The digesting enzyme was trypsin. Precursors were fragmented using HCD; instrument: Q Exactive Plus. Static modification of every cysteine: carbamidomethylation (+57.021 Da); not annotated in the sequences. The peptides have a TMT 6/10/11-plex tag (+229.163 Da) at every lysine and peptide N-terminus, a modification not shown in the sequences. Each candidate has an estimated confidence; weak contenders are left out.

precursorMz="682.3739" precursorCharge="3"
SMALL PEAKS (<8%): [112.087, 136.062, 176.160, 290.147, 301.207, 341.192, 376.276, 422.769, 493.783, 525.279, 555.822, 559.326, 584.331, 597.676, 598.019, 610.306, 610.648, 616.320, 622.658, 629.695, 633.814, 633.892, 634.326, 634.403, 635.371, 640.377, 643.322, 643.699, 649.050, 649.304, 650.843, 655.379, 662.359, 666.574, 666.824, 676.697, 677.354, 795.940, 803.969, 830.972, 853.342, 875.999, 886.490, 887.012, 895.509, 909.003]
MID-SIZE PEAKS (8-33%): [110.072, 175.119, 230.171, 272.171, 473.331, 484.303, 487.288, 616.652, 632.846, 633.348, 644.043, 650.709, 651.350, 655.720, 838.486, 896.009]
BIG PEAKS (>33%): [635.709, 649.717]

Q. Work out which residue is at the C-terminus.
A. Residue: arginine (R).

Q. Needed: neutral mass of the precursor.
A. 2044.100 Da, calculated as (m/z − 1.00728) × 3.

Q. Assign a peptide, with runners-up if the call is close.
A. GAKEEHGGLIRS(ph)PR (prob. 99%)

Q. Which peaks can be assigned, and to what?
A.
110.072  H immonium
112.087  R-NH3 immonium
175.119  y1
230.171  intact tag
272.171  y2
341.192  y3-H3PO4
422.769  b4++
487.288  b5++
555.822  b6++
584.331  b7++
649.717  precursor-H3PO4+++
676.697  precursor-NH3+++
803.969  b11++
830.972  y13-H3PO4++
838.486  b12-H3PO4++
887.012  b13-H3PO4++